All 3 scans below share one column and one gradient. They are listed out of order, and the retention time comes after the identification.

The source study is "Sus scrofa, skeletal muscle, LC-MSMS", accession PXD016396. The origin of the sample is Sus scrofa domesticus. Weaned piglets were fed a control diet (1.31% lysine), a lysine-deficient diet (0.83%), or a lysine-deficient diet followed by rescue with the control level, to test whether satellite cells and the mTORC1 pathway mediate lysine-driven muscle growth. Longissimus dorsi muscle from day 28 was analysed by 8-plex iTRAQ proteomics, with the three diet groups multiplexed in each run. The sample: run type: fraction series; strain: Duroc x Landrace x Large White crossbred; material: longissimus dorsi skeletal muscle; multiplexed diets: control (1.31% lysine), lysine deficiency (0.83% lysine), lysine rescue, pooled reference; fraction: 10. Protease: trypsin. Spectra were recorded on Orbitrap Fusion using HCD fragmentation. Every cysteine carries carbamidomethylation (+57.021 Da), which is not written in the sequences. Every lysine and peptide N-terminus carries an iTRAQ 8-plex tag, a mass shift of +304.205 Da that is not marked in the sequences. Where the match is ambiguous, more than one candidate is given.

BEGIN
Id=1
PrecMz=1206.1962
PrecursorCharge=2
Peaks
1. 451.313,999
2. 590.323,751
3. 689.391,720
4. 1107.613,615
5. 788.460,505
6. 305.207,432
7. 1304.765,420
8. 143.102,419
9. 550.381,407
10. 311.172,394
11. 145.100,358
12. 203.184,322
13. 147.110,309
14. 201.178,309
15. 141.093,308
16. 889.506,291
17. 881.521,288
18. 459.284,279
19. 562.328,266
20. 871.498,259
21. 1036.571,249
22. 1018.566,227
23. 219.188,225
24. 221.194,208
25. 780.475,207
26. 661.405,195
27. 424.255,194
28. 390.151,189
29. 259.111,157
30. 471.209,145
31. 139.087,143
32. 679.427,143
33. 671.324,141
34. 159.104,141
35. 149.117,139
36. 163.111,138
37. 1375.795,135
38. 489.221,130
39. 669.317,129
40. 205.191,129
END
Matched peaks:
451.313,y1 +K
550.381,y2 +V
679.427,y3 +E
780.475,y4 +T
881.521,y5 +T
1304.765,y9
1375.795,y10 +A
459.284,b2 +PG
590.323,b3 +M
689.391,b4 +V
788.460,b5 +V
889.506,b6 +T
1036.571,b7 +F
1107.613,b8 +A
661.405,y3-H2O
871.498,b6-H2O
1018.566,b7-H2O
562.328,a3
311.172,PVN internal
424.255,PVNI internal
Best candidate: PGMVVTFAPVNITTEVK, 0.99
Eluted at 63.5 min

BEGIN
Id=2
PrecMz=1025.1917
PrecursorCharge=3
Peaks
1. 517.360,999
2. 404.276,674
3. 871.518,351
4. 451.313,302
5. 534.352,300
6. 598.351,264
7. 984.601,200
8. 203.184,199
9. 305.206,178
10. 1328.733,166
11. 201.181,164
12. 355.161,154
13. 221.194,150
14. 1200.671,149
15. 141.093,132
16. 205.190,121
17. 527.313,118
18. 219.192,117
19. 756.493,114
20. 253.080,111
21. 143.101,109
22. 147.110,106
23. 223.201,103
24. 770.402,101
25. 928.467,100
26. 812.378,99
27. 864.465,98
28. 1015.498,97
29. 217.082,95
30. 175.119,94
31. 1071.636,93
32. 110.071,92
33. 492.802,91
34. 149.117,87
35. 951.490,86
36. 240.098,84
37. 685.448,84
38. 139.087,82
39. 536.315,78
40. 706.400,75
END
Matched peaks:
451.313,y1 +K
598.351,y2 +M[Oxidation]
770.402,y4 +GN[Deamidated]
928.467,y6 +GT
1015.498,y7 +S
404.276,b1 +V
517.360,b2 +I
685.448,b4 +PA
756.493,b5 +A
871.518,b6 +D
984.601,b7 +L
1071.636,b8 +S
1200.671,b9 +E
1328.733,b10 +Q
534.352,y2-CH4SO
706.400,y4-CH4SO
864.465,y6-CH4SO
217.082,SE internal
355.161,PAAD internal
Best candidate: VIPAADLSEQISTAGTEASGTGN[Deamidated]M[Oxidation]K, 0.98
Eluted at 58.3 min

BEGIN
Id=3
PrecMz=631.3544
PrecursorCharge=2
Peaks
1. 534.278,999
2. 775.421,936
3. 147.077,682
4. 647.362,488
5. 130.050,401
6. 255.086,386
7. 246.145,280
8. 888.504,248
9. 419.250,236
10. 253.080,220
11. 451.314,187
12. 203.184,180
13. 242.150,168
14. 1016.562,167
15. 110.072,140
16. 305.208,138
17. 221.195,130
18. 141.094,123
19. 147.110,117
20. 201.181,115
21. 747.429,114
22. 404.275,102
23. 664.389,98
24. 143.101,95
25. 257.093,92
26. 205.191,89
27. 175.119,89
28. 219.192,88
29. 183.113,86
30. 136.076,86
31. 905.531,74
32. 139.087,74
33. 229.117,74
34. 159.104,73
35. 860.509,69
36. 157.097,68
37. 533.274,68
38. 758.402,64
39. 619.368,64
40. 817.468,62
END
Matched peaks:
147.077,y1 +Q
246.145,y2 +V
419.250,b1 +N
534.278,b2 +D
647.362,b3 +L
775.421,b4 +Q
888.504,b5 +L
1016.562,b6 +Q
130.050,y1-NH3
229.117,y2-NH3
758.402,b4-NH3
619.368,a3
747.429,a4
860.509,a5
242.150,LQ internal
Best candidate: NDLQLQVQ, 0.99
Eluted at 46.4 min